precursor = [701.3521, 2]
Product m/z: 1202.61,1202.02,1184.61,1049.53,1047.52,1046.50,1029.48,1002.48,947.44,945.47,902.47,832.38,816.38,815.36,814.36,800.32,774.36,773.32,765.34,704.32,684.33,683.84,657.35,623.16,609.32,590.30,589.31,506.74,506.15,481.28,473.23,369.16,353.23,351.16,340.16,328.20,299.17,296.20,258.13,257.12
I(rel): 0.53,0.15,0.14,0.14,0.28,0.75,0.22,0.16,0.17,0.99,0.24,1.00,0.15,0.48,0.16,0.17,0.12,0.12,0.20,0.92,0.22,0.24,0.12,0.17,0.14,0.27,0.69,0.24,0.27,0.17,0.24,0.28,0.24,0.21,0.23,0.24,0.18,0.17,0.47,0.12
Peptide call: AQGVTLQDGEEVR
ID confidence: 99%
Close rivals: none
Modifications: none
Calculated mass: 1400.6896 Da
Precursor mass error: +0.1 ppm
Intensity explained: 46%
Cleavages seen: 6 of 12
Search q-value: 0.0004
Protein's organism: Mus musculus
Observed mass: 1400.690 Da
Peak annotations:
m/z 704.32: y6+
m/z 832.38: y7+
m/z 945.47: y8+
m/z 473.23: y8++
m/z 1046.50: y9+
m/z 1202.61: y11+
m/z 257.12: b3+
m/z 814.36: y7-H2O+
m/z 815.36: y7-NH3+
m/z 1029.48: y9-NH3+
m/z 1184.61: y11-H2O+

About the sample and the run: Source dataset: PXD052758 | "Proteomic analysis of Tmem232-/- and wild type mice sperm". The sample originates from Mus musculus. The sample: material: sperm from caudal epididymis; time: 8 weeks old; multiplexed genotypes: Tmem232 knockout and wild type. Proteins were digested with trypsin. MS/MS acquired on timsTOF Pro. Multiply charged fragments may be listed at their singly charged m/z, since the data were charge-deconvoluted.